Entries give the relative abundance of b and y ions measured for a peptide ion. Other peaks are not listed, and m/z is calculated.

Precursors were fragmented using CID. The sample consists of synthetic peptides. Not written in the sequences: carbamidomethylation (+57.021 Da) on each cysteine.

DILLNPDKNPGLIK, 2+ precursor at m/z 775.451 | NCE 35
BEGIN PEAKS
229.12: 716 b2
260.20: 457 y2
342.20: 2744 b3
373.28: 112 y3
385.25: 19 y7(2+)
430.30: 106 y4
442.76: 79 y8(2+)
455.26: 1173 b8(2+)
455.29: 1173 b4
491.29: 869 y9(2+)
512.28: 15 b9(2+)
527.36: 2649 y5
548.31: 1510 y10(2+)
560.80: 40 b10(2+)
569.33: 789 b5
589.31: 588 b11(2+)
604.85: 1560 y11(2+)
641.40: 1335 y6
645.86: 682 b12(2+)
661.40: 2496 y12(2+)
666.38: 86 b6
702.40: 184 b13(2+)
717.94: 2159 y13(2+)
769.49: 681 y7
781.41: 15 b7
884.52: 446 y8
909.50: 219 b8
981.57: 10000 y9
1023.55: 1266 b9
1095.62: 4509 y10
1120.60: 36 b10
1177.62: 745 b11
1208.70: 1003 y11
1290.71: 1334 b12
1321.78: 148 y12
1403.79: 739 b13
END PEAKS

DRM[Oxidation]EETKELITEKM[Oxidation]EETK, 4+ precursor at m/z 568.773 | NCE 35
BEGIN PEAKS
189.11: 185 y3(2+)
210.09: 75 b3(2+)
248.16: 3044 y2
261.13: 195 y6(3+)
272.14: 227 b2
302.80: 58 b7(3+)
304.14: 61 y7(3+)
327.14: 208 y5(2+)
339.13: 123 b5(2+)
375.52: 193 y9(3+)
377.20: 285 y3
383.51: 219 b9(3+)
391.19: 851 y6(2+)
413.22: 155 y10(3+)
419.17: 417 b3
421.21: 295 b10(3+)
453.70: 427 b7(2+)
456.23: 458 y11(3+)
497.90: 664 b12(3+)
506.24: 2119 y8(2+)
506.25: 2119 y4
518.22: 1588 b8(2+)
532.61: 10000 y13(3+)
540.60: 6924 b13(3+)
562.78: 325 y9(2+)
574.77: 966 b9(2+)
575.63: 457 y14(3+)
589.61: 1176 b14(3+)
618.64: 698 y15(3+)
619.32: 1412 y10(2+)
631.31: 3242 b10(2+)
632.63: 1368 b15(3+)
653.28: 1869 y5
675.64: 5371 b16(3+)
677.26: 4773 b5
681.83: 1338 b11(2+)
683.84: 3533 y11(2+)
709.33: 1245 b17(3+)
719.69: 278 y17(3+)
746.35: 1875 b12(2+)
747.89: 1136 y12(2+)
778.30: 2266 b6
781.38: 665 y6
798.41: 507 y13(2+)
810.40: 1184 b13(2+)
906.40: 360 b7
910.42: 289 y7
927.46: 62 y15(2+)
948.44: 198 b15(2+)
1011.47: 276 y8
1035.44: 88 b8
1063.48: 6 b17(2+)
1124.55: 36 y9
1148.53: 19 b9
1261.61: 56 b10
1362.66: 14 b11
END PEAKS

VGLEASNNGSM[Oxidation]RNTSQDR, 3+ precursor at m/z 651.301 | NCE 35
BEGIN PEAKS
253.12: 36 y4(2+)
270.18: 544 b3
290.15: 21 y2
399.22: 910 b4
418.20: 39 y3
438.72: 296 y7(2+)
470.26: 515 b5
505.24: 337 y4
512.24: 171 y8(2+)
555.75: 457 y9(2+)
557.29: 303 b6
584.26: 955 y10(2+)
606.28: 365 y5
671.34: 80 b7
673.81: 148 b13(2+)
698.31: 2043 y12(2+)
720.33: 159 y6
724.33: 274 b14(2+)
741.82: 8320 y13(2+)
767.85: 67 b15(2+)
785.38: 80 b8
831.88: 11 b16(2+)
841.86: 10000 y15(2+)
842.40: 10000 b9
898.40: 2043 y16(2+)
1076.47: 34 b11
END PEAKS

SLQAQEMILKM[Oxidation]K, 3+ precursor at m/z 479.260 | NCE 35
BEGIN PEAKS
147.11: 18 y1
147.58: 18 y2(2+)
201.12: 824 b2
268.17: 7 y4(2+)
294.15: 29 y2
324.71: 29 y5(2+)
329.18: 151 b3
390.23: 96 y6(2+)
400.22: 84 b4
422.24: 49 y3
454.75: 122 y7(2+)
518.78: 202 y8(2+)
528.28: 19 b5
535.33: 30 y4
554.30: 2729 y9(2+)
571.82: 20 b10(2+)
618.33: 10000 y10(2+)
645.33: 43 b11(2+)
648.41: 20 y5
657.32: 46 b6
674.87: 86 y11(2+)
779.45: 13 y6
788.36: 27 b7
901.44: 4 b8
908.49: 7 y7
1036.55: 4 y8
1107.59: 4 y9
1142.62: 4 b10
END PEAKS

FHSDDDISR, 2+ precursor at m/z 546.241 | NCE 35
BEGIN PEAKS
175.12: 123 y1
244.10: 33 b4(2+)
262.15: 121 y2
285.13: 5483 b2
303.15: 21 y5(2+)
359.13: 15 b6(2+)
372.17: 490 b3
375.24: 1071 y3
415.67: 3 b7(2+)
459.19: 29 b8(2+)
472.71: 3162 y8(2+)
487.19: 271 b4
490.26: 563 y4
602.22: 311 b5
605.29: 578 y5
717.25: 756 b6
720.32: 1130 y6
807.35: 10000 y7
830.33: 144 b7
917.36: 129 b8
944.41: 95 y8
END PEAKS

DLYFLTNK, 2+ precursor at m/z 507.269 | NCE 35
BEGIN PEAKS
147.11: 49 y1
229.12: 3296 b2
238.15: 5 y4(2+)
261.16: 1316 y2
362.20: 2683 y3
392.18: 3906 b3
393.21: 2917 y6(2+)
449.76: 393 y7(2+)
475.29: 3030 y4
539.25: 1492 b4
622.36: 7935 y5
652.33: 2261 b5
753.38: 1464 b6
785.42: 10000 y6
867.42: 220 b7
898.50: 25 y7
END PEAKS

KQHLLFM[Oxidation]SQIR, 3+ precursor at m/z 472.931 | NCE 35
BEGIN PEAKS
175.12: 1576 y1
252.15: 287 y4(2+)
254.16: 913 b4(2+)
257.16: 489 b2
288.20: 3438 y2
310.70: 5713 b5(2+)
325.67: 1432 y5(2+)
384.23: 7314 b6(2+)
394.22: 2959 b3
399.20: 7578 y6(2+)
416.26: 2524 y3
455.74: 4619 y7(2+)
457.75: 4114 b7(2+)
501.27: 603 b8(2+)
503.29: 10000 y4
507.30: 3469 b4
512.29: 1743 y8(2+)
565.29: 1589 b9(2+)
580.82: 2844 y9(2+)
620.39: 4260 b5
621.84: 2255 b10(2+)
644.85: 3660 y10(2+)
650.33: 6953 y5
767.46: 1093 b6
797.40: 6030 y6
910.48: 582 y7
914.49: 55 b7
1001.52: 30 b8
1023.57: 157 y8
END PEAKS

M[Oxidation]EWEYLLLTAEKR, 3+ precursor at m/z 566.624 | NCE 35
BEGIN PEAKS
175.12: 262 y1
252.15: 93 y4(2+)
277.09: 412 b2
302.67: 312 y5(2+)
303.21: 1250 y2
359.22: 452 y6(2+)
415.76: 490 y7(2+)
432.26: 724 y3
463.16: 634 b3
472.30: 515 y8(2+)
503.29: 894 y4
553.83: 1025 y9(2+)
592.21: 256 b4
604.34: 1532 y5
618.35: 2881 y10(2+)
711.39: 10000 y11(2+)
717.43: 952 y6
755.27: 281 b5
762.38: 45 b12(2+)
775.91: 1616 y12(2+)
830.51: 306 y7
868.35: 345 b6
943.59: 78 y8
981.44: 352 b7
1094.52: 101 b8
1106.66: 53 y9
1195.57: 9 b9
1235.70: 5 y10
1266.61: 3 b10
1395.65: 5 b11
END PEAKS

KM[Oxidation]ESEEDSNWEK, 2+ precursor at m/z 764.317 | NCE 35
BEGIN PEAKS
276.14: 1635 b2
276.16: 1635 y2
405.18: 532 b3
433.17: 94 b7(2+)
454.19: 210 y7(2+)
462.23: 1422 y3
476.68: 59 b8(2+)
492.21: 171 b4
518.71: 414 y8(2+)
562.23: 300 y9(2+)
576.28: 948 y4
621.25: 750 b5
626.74: 415 b10(2+)
626.75: 415 y10(2+)
663.31: 10000 y5
691.26: 2563 b11(2+)
700.27: 3796 y11(2+)
750.30: 865 b6
778.34: 1831 y6
865.32: 5977 b7
907.38: 3408 y7
952.36: 399 b8
1036.42: 1382 y8
1066.40: 1548 b9
1123.45: 5439 y9
1252.48: 5649 b10
1252.50: 5649 y10
1381.52: 1658 b11
1399.53: 5234 y11
END PEAKS

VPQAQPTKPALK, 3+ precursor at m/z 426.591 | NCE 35
BEGIN PEAKS
130.60: 158 y2(2+)
147.11: 296 y1
166.12: 13 y3(2+)
197.13: 894 b2
260.20: 98 y2
325.19: 166 b3
329.22: 41 y6(2+)
331.23: 53 y3
377.74: 522 y7(2+)
396.22: 215 b4
425.74: 7 b8(2+)
428.29: 144 y4
441.77: 97 y8(2+)
474.27: 13 b9(2+)
509.79: 77 b10(2+)
524.28: 1163 b5
541.32: 6167 y10(2+)
556.38: 273 y5
566.33: 318 b11(2+)
589.85: 10000 y11(2+)
621.34: 17 b6
657.43: 100 y6
722.38: 228 b7
754.48: 905 y7
850.48: 39 b8
882.54: 63 y8
947.53: 3 b9
953.58: 107 y9
1018.57: 4 b10
END PEAKS

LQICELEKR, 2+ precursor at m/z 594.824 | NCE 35
BEGIN PEAKS
175.12: 525 y1
242.15: 4312 b2
273.17: 17 y4(2+)
303.21: 4165 y2
337.70: 40 y5(2+)
355.23: 699 b3
417.71: 416 y6(2+)
432.26: 1174 y3
474.25: 4614 y7(2+)
515.26: 211 b4
538.28: 1700 y8(2+)
545.34: 1272 y4
644.31: 457 b5
674.38: 1935 y5
757.39: 490 b6
834.41: 7900 y6
886.43: 1896 b7
947.50: 10000 y7
1014.53: 170 b8
1075.56: 60 y8
END PEAKS